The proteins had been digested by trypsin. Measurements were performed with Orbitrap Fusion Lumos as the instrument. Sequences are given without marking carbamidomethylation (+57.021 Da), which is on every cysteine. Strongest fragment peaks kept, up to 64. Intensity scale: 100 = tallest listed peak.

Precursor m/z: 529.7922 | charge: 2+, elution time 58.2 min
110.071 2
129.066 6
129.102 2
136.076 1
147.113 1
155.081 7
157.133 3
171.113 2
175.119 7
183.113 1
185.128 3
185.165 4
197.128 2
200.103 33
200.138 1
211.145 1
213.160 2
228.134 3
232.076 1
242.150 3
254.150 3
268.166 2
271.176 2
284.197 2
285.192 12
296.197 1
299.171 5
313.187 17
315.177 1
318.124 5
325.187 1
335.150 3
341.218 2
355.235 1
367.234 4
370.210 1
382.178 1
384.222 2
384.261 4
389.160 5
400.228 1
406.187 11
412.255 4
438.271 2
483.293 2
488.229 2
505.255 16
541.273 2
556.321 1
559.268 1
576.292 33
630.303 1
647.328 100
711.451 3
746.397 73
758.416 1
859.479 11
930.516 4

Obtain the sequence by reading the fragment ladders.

The precursor is at m/z 529.7922, its charge is 2+, and its neutral mass is 1057.570 Da.

From a start of water plus a proton (19.018), the y ions read from the C-terminal end:
y1 175.119: +156.101 = R
y2 335.150: +160.031 = C(+57.02)
y3 406.187: +71.037 = A
y4 505.255: +99.068 = V
y5 576.292: +71.037 = A
y6 647.328: +71.036 = A
y7 746.397: +99.069 = V
y8 859.479: +113.082 = L/I
y9 930.516: +71.037 = A
Final y -> MH+: 128.06 = a gap that fits Q, or A + G (order open)

b ions, from the N-terminus, starting at a proton (1.007):
b 129.066: +128.059 = a gap that fits Q, or A + G (order open)
b 200.103: +71.037 = A
b 313.187: +113.084 = L/I
b 412.255: +99.068 = V
b 483.293: +71.038 = A

What the steps support is [128.059 Da]ALVAAVACR; they leave the rest open. Mass does not tell L from I, so L stands for either.

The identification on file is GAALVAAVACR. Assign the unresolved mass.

The gap of 128.059 is GA, calculated 128.059.
Calculated mass 1057.570 Da; observed 1057.570 Da.

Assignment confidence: high, 99%
Fragment annotation: y1+ (175.119), y2+ (335.150), y3+ (406.187), y4+ (505.255), y5+ (576.292), y6+ (647.328), y7+ (746.397), y8+ (859.479), y9+ (930.516), b2+ (129.066), b3+ (200.103), b4+ (313.187), b5+ (412.255), b6+ (483.293), y2-NH3+ (318.124), y3-NH3+ (389.160), y4-NH3+ (488.229), y5-NH3+ (559.268), y6-NH3+ (630.303), a4+ (285.192), a5+ (384.261), internal-AL-CO (157.133), internal-VA (171.113), internal-AL (185.128), internal-LV-CO (185.165), internal-LV (213.160), internal-AC (232.076), internal-VAA (242.150), internal-ALV (284.197), internal-VAAV (341.218), internal-AALV (355.235)